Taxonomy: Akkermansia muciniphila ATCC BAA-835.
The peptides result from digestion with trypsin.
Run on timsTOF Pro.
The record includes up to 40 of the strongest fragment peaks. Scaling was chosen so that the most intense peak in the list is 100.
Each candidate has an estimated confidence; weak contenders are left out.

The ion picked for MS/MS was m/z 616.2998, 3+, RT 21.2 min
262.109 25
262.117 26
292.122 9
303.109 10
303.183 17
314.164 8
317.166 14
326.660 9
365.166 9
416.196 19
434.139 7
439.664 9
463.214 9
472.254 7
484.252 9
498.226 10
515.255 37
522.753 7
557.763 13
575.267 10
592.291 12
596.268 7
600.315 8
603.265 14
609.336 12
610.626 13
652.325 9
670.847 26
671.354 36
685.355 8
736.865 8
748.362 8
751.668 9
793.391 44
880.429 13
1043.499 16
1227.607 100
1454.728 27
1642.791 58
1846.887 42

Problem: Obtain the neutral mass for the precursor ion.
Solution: Computed: 1845.878 Da. Method: (m/z − 1.00728) × 3.

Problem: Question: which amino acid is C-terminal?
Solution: Residue: arginine (R).

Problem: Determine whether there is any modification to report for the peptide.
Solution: No, none to report.

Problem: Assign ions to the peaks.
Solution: y10 = 1227.61, y14 = 1642.79, y13^2 = 793.39, prec = 1846.89, y4 = 515.26, y11^2 isotope = 671.35, y12 = 1454.73, b3 = 262.12, y11^2 = 670.85, internal-GMNI = 416.20, y2 = 303.18, y8 = 1043.50, b6-NH3 = 603.27, y9^2 = 557.76, prec-NH3^3 = 610.63, y7 = 880.43, y4-NH3 = 498.23, internal-GMN = 303.11, internal-LAYD = 463.21, y5 = 652.33, y5^2 = 326.66, y6-NH3 = 748.36, internal-MNIL = 472.25

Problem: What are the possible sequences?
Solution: GFGMNILAYDLHPDQR
Estimated probability: 0.99
Not ruled out: -

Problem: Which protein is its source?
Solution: 2,3-bisphosphoglycerate-dependent phosphoglycerate mutase (gpmA, B2UQ72), residues 432 to 447.

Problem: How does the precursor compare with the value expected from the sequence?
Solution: The calculated m/z comes out at 616.3017, for an error of -3.0 ppm.